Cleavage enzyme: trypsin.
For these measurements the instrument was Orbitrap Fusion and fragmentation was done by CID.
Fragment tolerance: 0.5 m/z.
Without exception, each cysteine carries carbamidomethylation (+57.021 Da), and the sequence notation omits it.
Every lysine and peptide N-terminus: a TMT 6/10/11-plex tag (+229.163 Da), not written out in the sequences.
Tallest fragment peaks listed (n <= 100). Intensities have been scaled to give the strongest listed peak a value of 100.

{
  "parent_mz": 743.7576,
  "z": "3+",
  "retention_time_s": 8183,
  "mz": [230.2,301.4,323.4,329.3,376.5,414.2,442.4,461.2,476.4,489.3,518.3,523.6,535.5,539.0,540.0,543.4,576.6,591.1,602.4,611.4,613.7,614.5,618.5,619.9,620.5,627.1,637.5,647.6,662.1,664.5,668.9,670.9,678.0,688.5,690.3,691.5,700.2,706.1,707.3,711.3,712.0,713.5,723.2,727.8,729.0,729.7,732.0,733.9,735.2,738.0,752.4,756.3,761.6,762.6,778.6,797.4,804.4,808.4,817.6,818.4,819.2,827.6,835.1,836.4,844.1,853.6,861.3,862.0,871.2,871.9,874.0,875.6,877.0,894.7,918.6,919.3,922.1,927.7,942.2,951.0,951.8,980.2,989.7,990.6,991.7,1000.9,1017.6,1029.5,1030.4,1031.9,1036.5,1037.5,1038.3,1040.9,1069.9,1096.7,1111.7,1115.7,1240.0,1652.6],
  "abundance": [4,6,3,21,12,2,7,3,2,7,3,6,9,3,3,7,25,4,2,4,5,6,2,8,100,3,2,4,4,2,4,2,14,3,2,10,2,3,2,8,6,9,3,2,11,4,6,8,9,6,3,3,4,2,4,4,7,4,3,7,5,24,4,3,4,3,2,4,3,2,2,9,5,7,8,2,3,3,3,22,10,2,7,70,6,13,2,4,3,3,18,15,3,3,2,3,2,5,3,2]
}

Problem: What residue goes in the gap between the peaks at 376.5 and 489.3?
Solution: Gap: 112.8 | Match: leucine or isoleucine (L/I) | Residue mass: 113.1

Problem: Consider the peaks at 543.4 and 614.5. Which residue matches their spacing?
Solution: With a residue mass of 71.0, alanine (A) matches the gap of 71.1.

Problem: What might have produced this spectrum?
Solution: VITAFNEGLNHLDSLK
Assignment confidence: 99%

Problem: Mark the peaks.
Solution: a1+ 301.4 | b1+ 329.3 | y1+ 376.5 | b2+ 442.4 | y2+ 489.3 | b3+ 543.4 | y3+ 576.6 | b4+ 614.5 | y10++ 678.0 | y4+ 691.5 | b11++ 713.5 | y11++ 735.2 | b5+ 761.6 | b5+ iso1 762.6 | b13++ 827.6 | y13++ 844.1 | b14++ 871.2 | b6+ 875.6 | y14++ 894.7 | b15-H2O++ 918.6 | b15++ 927.7 | y15++ 951.0

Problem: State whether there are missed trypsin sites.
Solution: There are none.